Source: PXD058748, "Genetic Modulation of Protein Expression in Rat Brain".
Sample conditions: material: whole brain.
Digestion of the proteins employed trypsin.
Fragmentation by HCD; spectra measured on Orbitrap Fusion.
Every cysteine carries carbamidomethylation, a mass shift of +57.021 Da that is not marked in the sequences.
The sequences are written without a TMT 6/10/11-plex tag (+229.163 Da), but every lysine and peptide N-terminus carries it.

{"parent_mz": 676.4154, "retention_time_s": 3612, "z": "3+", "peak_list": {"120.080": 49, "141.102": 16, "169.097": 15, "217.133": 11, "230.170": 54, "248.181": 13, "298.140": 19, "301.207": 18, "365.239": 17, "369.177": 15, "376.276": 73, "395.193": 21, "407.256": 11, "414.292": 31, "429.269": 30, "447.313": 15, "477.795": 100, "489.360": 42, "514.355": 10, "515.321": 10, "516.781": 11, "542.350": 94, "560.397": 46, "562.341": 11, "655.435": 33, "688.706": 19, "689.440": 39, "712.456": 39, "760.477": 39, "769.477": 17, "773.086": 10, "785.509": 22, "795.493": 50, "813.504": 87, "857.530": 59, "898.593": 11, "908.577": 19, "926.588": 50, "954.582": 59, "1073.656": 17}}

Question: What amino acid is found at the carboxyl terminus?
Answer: Lysine, K.

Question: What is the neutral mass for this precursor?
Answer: That works out to 2026.224 Da: (m/z − 1.00728) × 3.

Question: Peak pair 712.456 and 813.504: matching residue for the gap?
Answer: The difference is 101.048, which corresponds to threonine (T), residue mass 101.048.

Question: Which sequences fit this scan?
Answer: ALQLGTLFPPAEALK - 99%

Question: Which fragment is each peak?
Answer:
m/z 120.080: imm. F
m/z 141.102: int PA-CO
m/z 169.097: int PA
m/z 230.170: whole tag
m/z 298.140: int PAE
m/z 301.207: b_1
m/z 369.177: int PAEA
m/z 376.276: y_1
m/z 395.193: int PPAE
m/z 414.292: b_2
m/z 429.269: y_6²⁺
m/z 477.795: y_7²⁺
m/z 489.360: y_2
m/z 514.355: a_3
m/z 542.350: b_3
m/z 560.397: y_3
m/z 655.435: b_4
m/z 689.440: y_4
m/z 712.456: b_5
m/z 760.477: y_5
m/z 785.509: a_6
m/z 795.493: b_6-H2O
m/z 813.504: b_6
m/z 857.530: y_6
m/z 898.593: a_7
m/z 908.577: b_7-H2O
m/z 926.588: b_7
m/z 954.582: y_7
m/z 1073.656: b_8

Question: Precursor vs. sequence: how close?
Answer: Calculated m/z 676.4150 implies an error of +0.6 ppm.

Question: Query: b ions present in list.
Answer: b1, b2, b3, b4, b5, b6, b7 and b8.

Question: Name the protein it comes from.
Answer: Enoyl-CoA delta isomerase 1, mitochondrial (Eci1, P23965), residues 192 to 206.

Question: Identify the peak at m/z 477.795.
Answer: For m/z 477.795, the assignment is y_7²⁺: the last 7 residues (PPAEALK), charge 2+.